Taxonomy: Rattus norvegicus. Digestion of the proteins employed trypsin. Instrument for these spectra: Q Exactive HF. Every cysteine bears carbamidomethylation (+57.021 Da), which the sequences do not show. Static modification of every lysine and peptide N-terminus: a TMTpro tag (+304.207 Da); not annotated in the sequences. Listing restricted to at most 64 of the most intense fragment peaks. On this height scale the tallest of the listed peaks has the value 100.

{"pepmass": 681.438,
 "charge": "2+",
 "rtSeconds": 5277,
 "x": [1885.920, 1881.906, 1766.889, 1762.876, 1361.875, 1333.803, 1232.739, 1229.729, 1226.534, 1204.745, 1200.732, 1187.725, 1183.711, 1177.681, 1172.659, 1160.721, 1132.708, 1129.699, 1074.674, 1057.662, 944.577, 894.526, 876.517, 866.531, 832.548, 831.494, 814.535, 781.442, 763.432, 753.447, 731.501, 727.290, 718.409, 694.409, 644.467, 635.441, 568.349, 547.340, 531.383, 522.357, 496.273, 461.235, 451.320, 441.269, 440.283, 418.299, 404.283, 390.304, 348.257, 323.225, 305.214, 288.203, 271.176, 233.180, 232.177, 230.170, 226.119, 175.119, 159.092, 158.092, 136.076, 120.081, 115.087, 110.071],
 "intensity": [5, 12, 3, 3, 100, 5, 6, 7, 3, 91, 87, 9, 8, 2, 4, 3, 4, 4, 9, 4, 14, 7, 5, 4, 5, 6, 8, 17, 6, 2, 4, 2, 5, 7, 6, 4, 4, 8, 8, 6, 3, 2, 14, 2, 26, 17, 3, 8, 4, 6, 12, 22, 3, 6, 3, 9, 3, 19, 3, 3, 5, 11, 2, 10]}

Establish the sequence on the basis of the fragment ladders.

Charge 2+ and m/z 681.438 put the neutral mass of the precursor at 1360.861 Da.

Stepping through the y ions from the C-terminus, beginning from water plus a proton (19.018):
y1 175.119: +156.101 = R
y2 288.203: +113.084 = L/I
y? 718.409: +430.206 = an unresolved gap
y? 831.494: +113.085 = L/I
y? 944.577: +113.083 = L/I
Subtract the last y ion from the whole peptide (MH+): 417.29 = L/I with the terminal +304.21

The b-ion series, read from the N-terminus, with a start of 1.007 (one proton):
b1 418.299: +417.292 = L/I with the terminal +304.21
b2 531.383: +113.084 = L/I
b3 644.467: +113.084 = L/I
b4 731.501: +87.034 = S
b5 832.548: +101.047 = T
b7 1074.674: +242.126 = tentatively E + L/I, order unknown
MH+ minus water minus the last b ion: 269.18 = tentatively L/I + R, order unknown

These singly charged ions give only part of the sequence: LLLST[242.126 Da]LR. Leu and Ile weigh the same, so both are written L.

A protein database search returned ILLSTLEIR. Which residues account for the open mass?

The gap of 242.126 is LE, calculated 242.127.
Calculated mass 1360.861 Da; observed 1360.861 Da.

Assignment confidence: 99%
Explained peaks: 158.092 (y1-17) | 175.119 (y1) | 271.176 (y2-17) | 288.203 (y2) | 305.214 (tag ion) | 390.304 (a1) | 418.299 (b1) | 531.383 (b2) | 644.467 (b3) | 718.409 (y6) | 731.501 (b4) | 814.535 (b5-18) | 831.494 (y7) | 832.548 (b5) | 944.577 (y8) | 1074.674 (b7) | 1361.875 (precursor)